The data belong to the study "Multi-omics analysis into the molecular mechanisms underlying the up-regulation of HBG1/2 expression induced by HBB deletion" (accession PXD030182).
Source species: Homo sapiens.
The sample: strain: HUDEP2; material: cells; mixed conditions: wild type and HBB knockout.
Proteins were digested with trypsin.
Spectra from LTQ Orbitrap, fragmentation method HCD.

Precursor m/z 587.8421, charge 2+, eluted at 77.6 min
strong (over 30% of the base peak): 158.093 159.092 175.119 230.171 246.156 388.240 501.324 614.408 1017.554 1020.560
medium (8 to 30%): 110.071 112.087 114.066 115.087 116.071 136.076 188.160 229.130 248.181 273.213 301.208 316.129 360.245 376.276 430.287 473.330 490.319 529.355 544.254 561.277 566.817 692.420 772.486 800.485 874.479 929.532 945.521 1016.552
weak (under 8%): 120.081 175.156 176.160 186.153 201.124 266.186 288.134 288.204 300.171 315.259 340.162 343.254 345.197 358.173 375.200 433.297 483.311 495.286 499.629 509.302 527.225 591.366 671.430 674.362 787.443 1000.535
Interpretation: [TMT6plex]-ASLIWEAR (99%)
PTMs: a TMT 6/10/11-plex tag on the N-terminus | Elemental formula: C51[13C]4H88N13[15N]O14 | Calculated monoisotopic mass: 1173.6709 Da | Share of listed intensity explained: 65% | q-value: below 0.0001 | Protein match: Uncharacterized protein KIAA1671 (KIAA1671, Q9BY89) | Residues: 796-803 | Protein's organism: Homo sapiens | Residues the ladder does not order: none
Peaks accounted for:
y1	175.119
y2	246.156
y3	375.200
y4	561.277
y5	674.362
y6	787.443
y7	874.479
b1	301.208
b2	388.240
b3	501.324
b4	614.408
b5	800.485
b6	929.532
y1-NH3	158.093
y2-NH3	229.130
y3-NH3	358.173
y4-NH3	544.254
b3-H2O	483.311
a1	273.213
a2	360.245
a3	473.330
int. SL	201.124
int. WE-CO	288.134
int. IW	300.171
int. WE	316.129
imm R-NH3	112.087
imm W	159.092
tag ion	230.171
Another precursor seems to contribute: [TMT6plex]-ISVYYNEATGGK[TMT6plex], charge 3, m/z 587.33; its peaks: y1 376.276, b2 430.287, y2 433.297, y3 490.319, b3 529.355, y4 591.366, b4 692.420